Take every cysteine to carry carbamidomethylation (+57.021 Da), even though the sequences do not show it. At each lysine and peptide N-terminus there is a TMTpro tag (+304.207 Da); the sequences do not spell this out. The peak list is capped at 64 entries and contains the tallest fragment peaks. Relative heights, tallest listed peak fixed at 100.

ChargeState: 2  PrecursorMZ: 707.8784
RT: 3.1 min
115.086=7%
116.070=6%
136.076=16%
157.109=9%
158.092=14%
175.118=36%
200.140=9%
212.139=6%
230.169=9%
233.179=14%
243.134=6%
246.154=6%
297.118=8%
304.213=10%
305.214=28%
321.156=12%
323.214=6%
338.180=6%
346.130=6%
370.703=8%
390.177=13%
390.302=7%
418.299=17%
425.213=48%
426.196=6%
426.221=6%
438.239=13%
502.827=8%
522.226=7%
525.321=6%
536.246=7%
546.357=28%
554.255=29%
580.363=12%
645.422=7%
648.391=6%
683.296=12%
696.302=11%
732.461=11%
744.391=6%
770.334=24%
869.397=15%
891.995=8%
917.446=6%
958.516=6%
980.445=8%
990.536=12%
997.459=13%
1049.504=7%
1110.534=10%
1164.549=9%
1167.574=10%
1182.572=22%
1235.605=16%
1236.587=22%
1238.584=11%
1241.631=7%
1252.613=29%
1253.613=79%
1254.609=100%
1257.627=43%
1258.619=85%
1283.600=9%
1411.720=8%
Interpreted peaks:
y1 +R: 175.118
y2 +Y: 338.180
y3 +S: 425.213
y4 +E: 554.255
y5 +E: 683.296
y6 +S: 770.334
y7 +V: 869.397
y8 +Q: 997.459
b1 +I: 418.299
b2 +Q: 546.357
b3 +V: 645.422
b4 +S: 732.461
b6 +EE: 990.536
y1-H2O: 157.109
y1-NH3: 158.092
y2-NH3: 321.156
y4-H2O: 536.246
y7-H2O^2: 426.196
a1: 390.302
imm(Y): 136.076
intact tag: 305.214
First choice: IQVSEESYR
Est. probability: 99%
Monoisotopic mass: 1413.7424 Da | Precursor mass error: -0.1 ppm | Matched intensity: 34% | Species: Homo sapiens | Precursor neutral mass: 1413.742 Da | Order not fixed by the main ion series: none

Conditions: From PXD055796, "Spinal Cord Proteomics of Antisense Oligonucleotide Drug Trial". The sample was taken from Homo sapiens. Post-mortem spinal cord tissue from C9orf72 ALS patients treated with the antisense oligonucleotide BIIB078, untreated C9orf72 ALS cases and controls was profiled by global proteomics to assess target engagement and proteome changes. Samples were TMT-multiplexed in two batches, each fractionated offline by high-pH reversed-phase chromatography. Experimental condition: run type: fraction series; material: spinal cord tissue; extract: high-pH reversed-phase peptide fraction; fraction: 57. Proteins were digested with trypsin. Instrument = Orbitrap Astral; fragmentation = HCD.